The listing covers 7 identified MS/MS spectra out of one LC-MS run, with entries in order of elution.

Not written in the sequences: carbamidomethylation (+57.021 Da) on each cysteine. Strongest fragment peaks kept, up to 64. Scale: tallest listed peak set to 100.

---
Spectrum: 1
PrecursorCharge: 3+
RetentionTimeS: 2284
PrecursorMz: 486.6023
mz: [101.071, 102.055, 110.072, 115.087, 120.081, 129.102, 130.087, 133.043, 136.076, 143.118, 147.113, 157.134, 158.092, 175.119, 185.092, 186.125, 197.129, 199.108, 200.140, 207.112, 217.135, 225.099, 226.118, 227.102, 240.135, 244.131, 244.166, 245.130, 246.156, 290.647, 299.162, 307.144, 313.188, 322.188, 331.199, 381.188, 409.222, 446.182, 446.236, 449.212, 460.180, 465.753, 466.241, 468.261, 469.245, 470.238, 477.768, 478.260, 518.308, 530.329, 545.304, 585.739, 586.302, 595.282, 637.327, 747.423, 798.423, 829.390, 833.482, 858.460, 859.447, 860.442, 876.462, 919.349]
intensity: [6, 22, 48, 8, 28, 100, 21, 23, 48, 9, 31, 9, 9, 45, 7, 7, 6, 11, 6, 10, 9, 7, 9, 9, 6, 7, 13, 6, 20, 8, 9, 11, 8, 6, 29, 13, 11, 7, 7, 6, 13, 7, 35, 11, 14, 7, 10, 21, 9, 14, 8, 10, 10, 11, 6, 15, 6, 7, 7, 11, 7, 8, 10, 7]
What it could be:
1) KDHPFGFVAKPSK: 99%
Calculated mass: 1456.7827 Da
Precursor neutral mass: 1456.785 Da
Fragment matches: 110.072 -> Imm-H | 120.081 -> Imm-F | 129.102 -> y1-H2O | 130.087 -> y1-NH3 | 147.113 -> y1 | 226.118 -> b2-H2O | 227.102 -> b2-NH3 | 244.131 -> b2 | 313.188 -> y3-H2O | 331.199 -> y3 | 381.188 -> b3 | 530.329 -> y5 | 829.390 -> b7 | 833.482 -> y8

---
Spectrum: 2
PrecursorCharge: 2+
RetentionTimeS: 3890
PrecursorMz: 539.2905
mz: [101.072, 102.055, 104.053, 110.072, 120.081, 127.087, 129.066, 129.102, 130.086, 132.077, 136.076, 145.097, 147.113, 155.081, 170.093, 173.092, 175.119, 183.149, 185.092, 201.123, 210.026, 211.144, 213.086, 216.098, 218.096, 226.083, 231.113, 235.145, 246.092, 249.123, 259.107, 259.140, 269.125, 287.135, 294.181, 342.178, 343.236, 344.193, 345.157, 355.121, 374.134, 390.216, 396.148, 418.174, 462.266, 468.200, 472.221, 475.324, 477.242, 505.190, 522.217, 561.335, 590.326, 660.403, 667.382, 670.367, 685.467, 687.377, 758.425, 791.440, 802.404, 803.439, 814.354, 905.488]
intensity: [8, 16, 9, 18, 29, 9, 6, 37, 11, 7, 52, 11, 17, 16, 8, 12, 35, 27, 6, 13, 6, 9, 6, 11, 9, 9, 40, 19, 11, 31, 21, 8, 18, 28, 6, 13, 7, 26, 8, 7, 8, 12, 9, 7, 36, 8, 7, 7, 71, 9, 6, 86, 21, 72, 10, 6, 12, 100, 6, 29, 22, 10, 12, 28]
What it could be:
1) ATNMVVSSLR: 99%
Calculated mass: 1076.5648 Da
Precursor neutral mass: 1076.566 Da
Fragment matches: 104.053 -> Imm-M | 145.097 -> a2 | 155.081 -> b2-H2O | 173.092 -> b2 | 175.119 -> y1 | 259.140 -> a3 | 269.125 -> b3-H2O | 287.135 -> b3 | 345.157 -> int. NMV | 418.174 -> b4 | 462.266 -> y4 | 561.335 -> y5 | 660.403 -> y6 | 791.440 -> y7 | 905.488 -> y8
Probable co-eluting peptide: EFDPLSSQR/2 at m/z 539.76, with 477.242 -> y4 | 590.326 -> y5 | 687.377 -> y6 | 802.404 -> y7

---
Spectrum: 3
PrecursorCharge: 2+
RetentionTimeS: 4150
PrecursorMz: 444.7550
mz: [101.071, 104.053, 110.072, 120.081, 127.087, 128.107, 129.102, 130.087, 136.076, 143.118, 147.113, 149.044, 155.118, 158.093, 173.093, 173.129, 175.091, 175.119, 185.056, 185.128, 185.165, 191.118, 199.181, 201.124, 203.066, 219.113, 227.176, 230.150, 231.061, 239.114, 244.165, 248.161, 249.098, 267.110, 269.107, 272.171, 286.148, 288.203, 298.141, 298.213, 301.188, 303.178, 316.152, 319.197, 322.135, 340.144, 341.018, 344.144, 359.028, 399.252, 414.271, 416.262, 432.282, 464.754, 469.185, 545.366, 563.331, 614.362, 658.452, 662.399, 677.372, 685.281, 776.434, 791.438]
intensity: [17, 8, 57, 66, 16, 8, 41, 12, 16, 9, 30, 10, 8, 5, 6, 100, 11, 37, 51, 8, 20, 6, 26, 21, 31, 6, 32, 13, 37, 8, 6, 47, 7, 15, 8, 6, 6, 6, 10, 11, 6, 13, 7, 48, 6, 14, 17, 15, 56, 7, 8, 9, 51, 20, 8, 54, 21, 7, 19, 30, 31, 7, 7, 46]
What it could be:
1) DDIILATK: 99%
Calculated mass: 887.4964 Da
Precursor neutral mass: 887.495 Da
Fragment matches: 129.102 -> y1-H2O | 130.087 -> y1-NH3 | 147.113 -> y1 | 203.066 -> a2 | 230.150 -> y2-H2O | 231.061 -> b2 | 248.161 -> y2 | 298.213 -> int. ILA | 301.188 -> y3-H2O | 316.152 -> a3 | 319.197 -> y3 | 344.144 -> b3 | 414.271 -> y4-H2O | 432.282 -> y4 | 545.366 -> y5 | 658.452 -> y6
Probable co-eluting peptide: TVAMHEVFLQR/3 at m/z 444.24, with 175.119 -> y1 | 201.124 -> b2 | 303.178 -> y2 | 416.262 -> y3 | 563.331 -> y4 | 662.399 -> y5 | 791.438 -> y6

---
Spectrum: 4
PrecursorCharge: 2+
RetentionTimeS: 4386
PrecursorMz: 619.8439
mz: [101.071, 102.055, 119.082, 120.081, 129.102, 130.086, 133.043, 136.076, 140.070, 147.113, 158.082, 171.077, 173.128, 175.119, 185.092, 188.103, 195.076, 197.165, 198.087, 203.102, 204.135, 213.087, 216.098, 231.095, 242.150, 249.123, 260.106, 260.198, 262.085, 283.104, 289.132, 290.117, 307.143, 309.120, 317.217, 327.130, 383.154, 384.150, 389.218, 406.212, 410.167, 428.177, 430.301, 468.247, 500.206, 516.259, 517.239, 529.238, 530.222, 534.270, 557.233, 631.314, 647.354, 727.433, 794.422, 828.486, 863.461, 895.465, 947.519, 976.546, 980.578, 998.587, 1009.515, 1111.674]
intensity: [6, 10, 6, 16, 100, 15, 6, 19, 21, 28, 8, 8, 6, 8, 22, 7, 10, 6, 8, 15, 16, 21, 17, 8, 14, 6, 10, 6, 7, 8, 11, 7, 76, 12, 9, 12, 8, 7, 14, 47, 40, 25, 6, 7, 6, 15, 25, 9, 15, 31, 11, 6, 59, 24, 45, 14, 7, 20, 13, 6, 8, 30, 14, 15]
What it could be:
1) YKDMGTILIGK: 90%
Calculated mass: 1237.6740 Da
Precursor neutral mass: 1237.673 Da
Fragment matches: 129.102 -> y1-H2O | 130.086 -> y1-NH3 | 136.076 -> Imm-Y | 147.113 -> y1 | 204.135 -> y2 | 317.217 -> y3 | 430.301 -> y4 | 947.519 -> y9

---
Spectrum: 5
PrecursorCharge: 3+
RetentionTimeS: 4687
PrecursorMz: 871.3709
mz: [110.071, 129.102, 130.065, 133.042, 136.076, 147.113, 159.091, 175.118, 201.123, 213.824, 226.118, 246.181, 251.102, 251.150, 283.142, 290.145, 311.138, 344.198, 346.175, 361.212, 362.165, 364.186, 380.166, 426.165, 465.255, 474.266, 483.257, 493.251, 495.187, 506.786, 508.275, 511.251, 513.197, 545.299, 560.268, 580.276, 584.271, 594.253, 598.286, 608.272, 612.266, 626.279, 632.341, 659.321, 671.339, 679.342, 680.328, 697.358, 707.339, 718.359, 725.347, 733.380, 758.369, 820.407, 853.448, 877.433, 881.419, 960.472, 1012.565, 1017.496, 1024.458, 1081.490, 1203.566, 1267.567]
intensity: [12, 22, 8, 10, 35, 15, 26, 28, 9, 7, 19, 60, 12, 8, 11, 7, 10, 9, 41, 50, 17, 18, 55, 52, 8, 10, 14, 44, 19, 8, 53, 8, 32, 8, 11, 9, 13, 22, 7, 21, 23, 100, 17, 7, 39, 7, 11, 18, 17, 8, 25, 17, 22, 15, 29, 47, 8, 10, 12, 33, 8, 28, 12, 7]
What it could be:
1) NQHIPQYCGSCWGM[Oxidation]GSTSALADR: 99%
Calculated mass: 2611.1002 Da
Precursor neutral mass: 2611.091 Da
Fragment matches: 110.071 -> Imm-H | 133.042 -> Imm-C(cam) | 136.076 -> Imm-Y | 159.091 -> Imm-W | 175.118 -> y1 | 290.145 -> y2 | 380.166 -> b3 | 465.255 -> a4 | 474.266 -> y4 | 493.251 -> b4 | 545.299 -> y5 | 632.341 -> y6 | 718.359 -> b6 | 733.380 -> y7 | 820.407 -> y8 | 877.433 -> y9 | 881.419 -> b7 | 960.472 -> y10-CH4SO | 1017.496 -> y11-CH4SO | 1024.458 -> y10 | 1081.490 -> y11 | 1203.566 -> y12-CH4SO | 1267.567 -> y12

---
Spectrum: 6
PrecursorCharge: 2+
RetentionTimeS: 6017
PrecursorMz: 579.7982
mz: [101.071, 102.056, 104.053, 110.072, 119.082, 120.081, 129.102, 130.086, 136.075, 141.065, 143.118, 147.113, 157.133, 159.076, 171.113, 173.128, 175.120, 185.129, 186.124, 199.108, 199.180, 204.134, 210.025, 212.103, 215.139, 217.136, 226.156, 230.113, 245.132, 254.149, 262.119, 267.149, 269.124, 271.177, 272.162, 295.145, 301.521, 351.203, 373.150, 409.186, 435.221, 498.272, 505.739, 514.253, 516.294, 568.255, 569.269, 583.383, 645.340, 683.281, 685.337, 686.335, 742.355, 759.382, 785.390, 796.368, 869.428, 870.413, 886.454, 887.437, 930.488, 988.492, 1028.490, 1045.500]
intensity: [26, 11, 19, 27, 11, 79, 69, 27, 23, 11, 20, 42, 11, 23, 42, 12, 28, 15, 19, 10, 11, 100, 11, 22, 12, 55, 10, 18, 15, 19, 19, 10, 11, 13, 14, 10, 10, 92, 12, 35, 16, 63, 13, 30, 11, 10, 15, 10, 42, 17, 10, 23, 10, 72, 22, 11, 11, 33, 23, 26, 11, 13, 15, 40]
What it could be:
1) LGTQNFFFGK: 99%
Calculated mass: 1157.5869 Da
Precursor neutral mass: 1157.582 Da
Fragment matches: 101.071 -> Imm-Q | 120.081 -> Imm-F | 129.102 -> y1-H2O | 130.086 -> y1-NH3 | 141.065 -> int. GT-H2O | 143.118 -> a2 | 147.113 -> y1 | 159.076 -> int. GT | 171.113 -> b2 | 186.124 -> y2-H2O | 204.134 -> y2 | 212.103 -> int. TQ-H2O | 230.113 -> int. TQ | 254.149 -> b3-H2O | 262.119 -> int. NF | 267.149 -> int. FF-CO | 272.162 -> b3 | 295.145 -> int. FF | 351.203 -> y3 | 409.186 -> int. NFF | 498.272 -> y4 | 645.340 -> y5 | 742.355 -> y6-NH3 | 759.382 -> y6 | 870.413 -> y7-NH3 | 887.437 -> y7 | 988.492 -> y8 | 1028.490 -> y9-NH3 | 1045.500 -> y9

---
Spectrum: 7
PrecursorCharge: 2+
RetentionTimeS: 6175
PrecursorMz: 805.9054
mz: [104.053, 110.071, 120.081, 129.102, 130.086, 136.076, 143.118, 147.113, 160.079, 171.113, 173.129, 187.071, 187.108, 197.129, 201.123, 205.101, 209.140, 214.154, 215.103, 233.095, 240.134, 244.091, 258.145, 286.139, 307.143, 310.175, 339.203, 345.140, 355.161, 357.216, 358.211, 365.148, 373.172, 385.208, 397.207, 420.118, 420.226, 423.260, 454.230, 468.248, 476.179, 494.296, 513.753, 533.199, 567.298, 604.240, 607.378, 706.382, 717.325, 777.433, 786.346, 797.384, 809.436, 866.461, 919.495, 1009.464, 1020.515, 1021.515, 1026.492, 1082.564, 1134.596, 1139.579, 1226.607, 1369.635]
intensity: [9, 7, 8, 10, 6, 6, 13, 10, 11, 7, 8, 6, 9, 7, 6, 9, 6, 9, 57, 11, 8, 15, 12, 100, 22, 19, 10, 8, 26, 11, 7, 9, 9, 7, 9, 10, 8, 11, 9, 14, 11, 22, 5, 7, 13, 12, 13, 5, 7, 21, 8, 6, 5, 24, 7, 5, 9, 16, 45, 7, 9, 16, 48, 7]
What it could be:
1) VDAVSICGSDIALYK: 99%
Calculated mass: 1609.8022 Da
Precursor neutral mass: 1609.796 Da
Fragment matches: 129.102 -> y1-H2O | 130.086 -> y1-NH3 | 136.076 -> Imm-Y | 143.118 -> int. AV-CO | 147.113 -> y1 | 171.113 -> int. AV | 173.129 -> int. SI-CO | 187.071 -> int. DA | 187.108 -> a2 | 201.123 -> int. SI | 215.103 -> b2 | 258.145 -> a3 | 286.139 -> b3 | 310.175 -> y2 | 373.172 -> int. DAVS | 385.208 -> b4 | 420.118 -> int. CGSD | 423.260 -> y3 | 454.230 -> b5-H2O | 494.296 -> y4 | 513.753 -> y9²⁺ | 607.378 -> y5 | 809.436 -> y7 | 866.461 -> y8 | 1009.464 -> y9-NH3 | 1026.492 -> y9 | 1139.579 -> y10 | 1226.607 -> y11
Probable co-eluting peptide: MTDQINEPIFLCK/2 at m/z 804.89, with 233.095 -> b2 | 307.143 -> y2 | 420.226 -> y3 | 476.179 -> b4 | 567.298 -> y4 | 777.433 -> y6 | 1020.515 -> y8

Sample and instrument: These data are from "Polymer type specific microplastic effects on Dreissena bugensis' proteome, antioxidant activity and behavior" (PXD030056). The sample was obtained from Dreissena rostriformis bugensis. Recorded for this sample: material: digestive gland. Proteins were proteolysed with trypsin. The data come from Q Exactive HF-X.